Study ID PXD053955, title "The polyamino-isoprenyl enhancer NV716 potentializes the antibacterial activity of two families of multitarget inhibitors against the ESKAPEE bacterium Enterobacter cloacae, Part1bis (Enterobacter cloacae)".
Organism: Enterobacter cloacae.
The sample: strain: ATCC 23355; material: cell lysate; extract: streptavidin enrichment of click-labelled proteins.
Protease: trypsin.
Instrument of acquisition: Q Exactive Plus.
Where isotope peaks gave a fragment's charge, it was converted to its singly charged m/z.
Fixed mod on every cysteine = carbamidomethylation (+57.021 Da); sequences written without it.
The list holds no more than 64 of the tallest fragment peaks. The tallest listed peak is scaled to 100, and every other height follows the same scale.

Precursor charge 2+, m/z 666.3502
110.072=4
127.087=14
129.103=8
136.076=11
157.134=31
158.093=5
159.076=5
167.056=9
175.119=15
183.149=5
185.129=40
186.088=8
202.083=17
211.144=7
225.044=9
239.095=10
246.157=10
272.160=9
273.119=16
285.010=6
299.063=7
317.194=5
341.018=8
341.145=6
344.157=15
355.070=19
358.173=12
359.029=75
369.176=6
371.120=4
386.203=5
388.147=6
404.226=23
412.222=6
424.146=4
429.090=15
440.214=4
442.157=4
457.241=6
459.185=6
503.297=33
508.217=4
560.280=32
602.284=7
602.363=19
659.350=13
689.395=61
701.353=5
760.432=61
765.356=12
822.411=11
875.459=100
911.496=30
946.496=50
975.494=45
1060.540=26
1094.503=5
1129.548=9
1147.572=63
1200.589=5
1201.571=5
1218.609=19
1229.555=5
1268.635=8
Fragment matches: 175.12 [y1], 246.16 [y2], 317.19 [y3], 404.23 [y4], 503.30 [y5], 602.36 [y6], 689.40 [y7], 760.43 [y8], 875.46 [y9], 946.50 [y10], 1060.54 [y11], 1147.57 [y12], 1218.61 [y13], 185.13 [b2], 272.16 [b3], 386.20 [b4], 457.24 [b5], 158.09 [y1-NH3], 1200.59 [y13-H2O], 369.18 [b4-NH3], 440.21 [b5-NH3], 157.13 [a2], 159.08 [int(AS)], 186.09 [int(NA)], 202.08 [int(SN)], 273.12 [int(ASN)], 344.16 [int(ASNA)], 388.15 [int(SNAD)]
Plausible peptides:
1) IASNADASVVSAAR	almost certain
Calculated mass: 1330.6841 Da | Precursor mass error: +1.3 ppm | Intensity explained: 60% | Bonds covered: 13 of 13 | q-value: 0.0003 | Protein match: Uncharacterized protein (HWQ14_13480, A0A7H8UFJ9) | Location: 302-315 | Organism: Enterobacter cloacae | Residues the ladder does not order: none